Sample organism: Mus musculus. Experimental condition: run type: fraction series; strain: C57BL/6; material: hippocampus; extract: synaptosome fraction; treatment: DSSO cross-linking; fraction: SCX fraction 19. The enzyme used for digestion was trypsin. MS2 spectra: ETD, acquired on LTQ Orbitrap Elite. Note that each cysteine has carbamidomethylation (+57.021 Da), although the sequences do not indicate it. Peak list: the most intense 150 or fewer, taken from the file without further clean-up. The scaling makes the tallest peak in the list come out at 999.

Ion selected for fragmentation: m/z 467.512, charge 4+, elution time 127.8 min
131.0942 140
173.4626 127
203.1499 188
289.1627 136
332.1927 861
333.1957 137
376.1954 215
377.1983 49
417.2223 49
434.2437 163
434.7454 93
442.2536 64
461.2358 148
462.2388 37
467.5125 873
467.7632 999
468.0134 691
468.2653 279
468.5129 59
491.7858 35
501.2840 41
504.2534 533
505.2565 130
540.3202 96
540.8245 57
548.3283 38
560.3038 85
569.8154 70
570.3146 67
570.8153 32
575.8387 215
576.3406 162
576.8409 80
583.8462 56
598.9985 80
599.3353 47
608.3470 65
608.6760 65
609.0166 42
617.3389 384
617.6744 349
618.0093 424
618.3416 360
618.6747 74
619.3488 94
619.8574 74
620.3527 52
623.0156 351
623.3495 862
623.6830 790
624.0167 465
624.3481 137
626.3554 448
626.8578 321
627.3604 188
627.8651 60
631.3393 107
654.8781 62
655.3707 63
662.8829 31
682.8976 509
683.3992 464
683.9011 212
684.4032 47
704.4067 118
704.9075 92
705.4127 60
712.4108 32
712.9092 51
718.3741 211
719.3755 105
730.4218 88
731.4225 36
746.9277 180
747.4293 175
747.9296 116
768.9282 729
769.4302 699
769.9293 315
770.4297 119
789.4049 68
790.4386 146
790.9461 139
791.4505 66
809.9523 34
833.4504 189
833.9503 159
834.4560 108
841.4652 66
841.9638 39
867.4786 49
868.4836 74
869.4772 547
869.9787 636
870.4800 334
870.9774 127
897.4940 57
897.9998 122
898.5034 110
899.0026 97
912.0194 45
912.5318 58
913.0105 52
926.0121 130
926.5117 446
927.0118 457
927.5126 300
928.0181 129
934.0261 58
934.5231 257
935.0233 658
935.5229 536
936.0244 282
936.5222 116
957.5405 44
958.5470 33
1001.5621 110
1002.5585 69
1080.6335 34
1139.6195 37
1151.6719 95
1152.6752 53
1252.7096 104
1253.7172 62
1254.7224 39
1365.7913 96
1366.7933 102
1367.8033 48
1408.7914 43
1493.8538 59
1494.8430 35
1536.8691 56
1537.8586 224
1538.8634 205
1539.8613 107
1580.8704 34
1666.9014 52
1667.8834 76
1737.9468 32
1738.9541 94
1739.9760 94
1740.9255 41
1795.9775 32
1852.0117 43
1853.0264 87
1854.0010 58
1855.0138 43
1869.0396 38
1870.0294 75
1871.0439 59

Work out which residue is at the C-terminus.
Lysine, symbol K.

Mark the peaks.
1253.7172 y12, 131.0942 z1, 289.1627 z3, 376.1954 z4, 504.2534 z5, 730.4218 z7, 867.4786 z8, 434.2437 z8^2, 540.3202 z10^2, 575.8387 z11^2, 654.8781 z13^2, 704.4067 z14^2, 768.9282 z15^2, 833.4504 z16^2, 897.4940 z17^2, 203.1499 c2, 332.1927 c3, 461.2358 c4, 560.3038 c5, 631.3393 c6, 718.3741 c7, 789.4049 c8, 1001.5621 c10, 501.2840 c10^2, 569.8154 c11^2, 626.3554 c12^2, 682.8976 c13^2, 746.9277 c14^2, 790.4386 c15^2, 1737.9468 c17, 869.4772 c17^2, 618.3416 z6+H, 868.4836 z8+H, 1080.6335 z10+H, 1151.6719 z11+H, 1537.8586 z15+H, 1666.9014 z16+H, 467.5125 precursor^4, 623.0156 precursor^3, 333.1957 c3 isotope, 377.1983 z4 isotope, 434.7454 z8^2 isotope, 462.2388 c4 isotope, 467.7632 precursor^4 isotope, 468.0134 precursor^4 2nd isotope, 468.2653 precursor^4 3rd isotope, 505.2565 z5 isotope, 540.8245 z10^2 isotope, 570.3146 c11^2 isotope, 570.8153 c11^2 2nd isotope, 576.3406 z11^2 isotope, 576.8409 z11^2 2nd isotope, 619.3488 z6+H isotope, 620.3527 z6+H 2nd isotope, 626.8578 c12^2 isotope, 627.3604 c12^2 2nd isotope, 627.8651 c12^2 3rd isotope, 683.3992 c13^2 isotope, 683.9011 c13^2 2nd isotope, 684.4032 c13^2 3rd isotope, 704.9075 z14^2 isotope, 705.4127 z14^2 2nd isotope, 719.3755 c7 isotope, 731.4225 z7 isotope, 747.4293 c14^2 isotope, 747.9296 c14^2 2nd isotope, 769.4302 z15^2 isotope, 769.9293 z15^2 2nd isotope, 770.4297 z15^2 3rd isotope, 790.9461 c15^2 isotope, 791.4505 c15^2 2nd isotope, 833.9503 z16^2 isotope, 834.4560 z16^2 2nd isotope, 869.9787 c17^2 isotope, 870.4800 c17^2 2nd isotope, 870.9774 c17^2 3rd isotope, 1002.5585 c10 isotope, 1152.6752 z11+H isotope, 1254.7224 y12 isotope, 1538.8634 z15+H isotope, 1539.8613 z15+H 2nd isotope

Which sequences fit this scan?
GKEEVASALVHILQSTGK
How sure: 99%

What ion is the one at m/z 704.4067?
m/z 704.4067 is identified as z14^2, representing the last 14 residues (VASALVHILQSTGK), charge 2+.

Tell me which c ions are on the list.
c2, c3, c4, c5, c6, c7, c8, c10, c11, c12, c13, c14, c15 and c17.

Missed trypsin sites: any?
Yes: after K2 (1 in all).